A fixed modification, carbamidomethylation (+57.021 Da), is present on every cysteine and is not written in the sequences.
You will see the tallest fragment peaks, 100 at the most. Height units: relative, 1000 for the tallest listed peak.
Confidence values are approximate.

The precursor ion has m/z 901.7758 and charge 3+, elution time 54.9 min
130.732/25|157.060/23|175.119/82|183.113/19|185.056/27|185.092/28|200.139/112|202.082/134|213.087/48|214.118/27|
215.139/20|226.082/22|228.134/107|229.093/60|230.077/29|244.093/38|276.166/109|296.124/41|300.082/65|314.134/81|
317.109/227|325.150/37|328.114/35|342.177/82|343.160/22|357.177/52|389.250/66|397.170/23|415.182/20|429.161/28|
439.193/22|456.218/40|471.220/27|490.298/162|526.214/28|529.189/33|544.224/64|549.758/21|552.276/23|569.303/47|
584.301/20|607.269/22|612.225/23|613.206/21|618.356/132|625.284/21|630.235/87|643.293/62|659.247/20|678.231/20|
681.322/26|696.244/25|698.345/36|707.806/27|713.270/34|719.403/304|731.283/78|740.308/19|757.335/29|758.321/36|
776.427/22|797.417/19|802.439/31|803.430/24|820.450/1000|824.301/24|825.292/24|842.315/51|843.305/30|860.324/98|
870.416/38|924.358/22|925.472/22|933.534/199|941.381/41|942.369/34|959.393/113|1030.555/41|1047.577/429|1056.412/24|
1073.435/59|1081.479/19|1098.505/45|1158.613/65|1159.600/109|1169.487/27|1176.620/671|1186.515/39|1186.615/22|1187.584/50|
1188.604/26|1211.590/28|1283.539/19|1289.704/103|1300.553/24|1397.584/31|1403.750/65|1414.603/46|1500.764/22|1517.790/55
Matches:
1) SNDPDTTEVNLNNIENITTQTLTR (confidence 0.99)
Mods: none
Molecular formula: C110H183N33O46
Mass error: +2.2 ppm
Matched intensity: 87%
Bond coverage: 21 of 23
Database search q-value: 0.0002
Protein: Leiomodin-2 (LMOD2, Q6P5Q4)
Residues: 208-231
Order not shown by the fragments: S1-N2, P4-D5
Explained peaks: {"y1": 175.119, "b2-NH3": 185.056, "int DP-CO": 185.092, "int NL-CO": 200.139, "b2": 202.082, "int DP": 213.087, "int VN": 214.118, "int IT": 215.139, "int EN-H2O": 226.082, "int NL": 228.134, "int NN": 229.093, "int ND": 230.077, "int EN": 244.093, "y2": 276.166, "int PDT-H2O": 296.124, "b3-NH3": 300.082, "int PDT": 314.134, "b3": 317.109, "int EVN-H2O": 325.150, "int DPD": 328.114, "int NLN": 342.177, "int EVN": 343.160, "int NIE": 357.177, "y3": 389.250, "int PDTT": 415.182, "int DPDT": 429.161, "int NLNN": 456.218, "int NNIE": 471.220, "y4": 490.298, "b5": 529.189, "int PDTTE": 544.224, "b6-H2O": 612.225, "b6-NH3": 613.206, "y5": 618.356, "b6": 630.235, "int PDTTEV": 643.293, "b7-H2O": 713.270, "y6": 719.403, "b7": 731.283, "y7-H2O": 802.439, "y7-NH3": 803.430, "y7": 820.450, "b8-H2O": 842.315, "b8-NH3": 843.305, "b8": 860.324, "y8": 933.534, "b9-H2O": 941.381, "b9-NH3": 942.369, "b9": 959.393, "y9-NH3": 1030.555, "y9": 1047.577, "b10-NH3": 1056.412, "b10": 1073.435, "y10-H2O": 1158.613, "y10-NH3": 1159.600, "b11-NH3": 1169.487, "y10": 1176.620, "b11": 1186.515, "b12-NH3": 1283.539, "y11": 1289.704, "b12": 1300.553, "b13-NH3": 1397.584, "y12": 1403.750, "b13": 1414.603, "y13-NH3": 1500.764, "y13": 1517.790}

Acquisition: The biological material was derived from Homo sapiens. Sample conditions: material: right atrium biopsy; clinical group: mitral valve regurgitation; fraction: 12. Digestion: trypsin. Fragment spectra were generated by HCD and measured on Q Exactive.